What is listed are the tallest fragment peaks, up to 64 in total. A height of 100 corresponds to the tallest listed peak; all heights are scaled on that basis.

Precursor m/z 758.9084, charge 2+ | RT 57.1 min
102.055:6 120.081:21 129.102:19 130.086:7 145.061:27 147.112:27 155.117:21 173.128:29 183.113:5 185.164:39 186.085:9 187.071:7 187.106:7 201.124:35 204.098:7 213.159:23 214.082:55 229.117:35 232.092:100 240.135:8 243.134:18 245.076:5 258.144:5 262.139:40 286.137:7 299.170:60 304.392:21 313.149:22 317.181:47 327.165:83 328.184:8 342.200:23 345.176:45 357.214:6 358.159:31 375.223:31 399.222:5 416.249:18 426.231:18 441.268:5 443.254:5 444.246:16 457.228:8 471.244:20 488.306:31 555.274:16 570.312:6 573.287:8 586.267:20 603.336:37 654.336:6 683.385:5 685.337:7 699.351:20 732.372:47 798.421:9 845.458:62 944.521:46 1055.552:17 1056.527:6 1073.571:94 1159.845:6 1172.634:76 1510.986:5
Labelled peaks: no ion series assigned
Proposed peptides: unknown
Observed mass: 1515.802 Da

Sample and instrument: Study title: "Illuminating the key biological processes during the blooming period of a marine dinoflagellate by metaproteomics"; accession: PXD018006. This sample is of Prorocentrum donghaiense origin. Sample conditions: material: cells (field phytoplankton); setting: coastal sea, dinoflagellate bloom area; extract: tryptic peptides, high-pH reversed-phase fraction. Protease for the digest: trypsin. Setup: Q Exactive HF, HCD.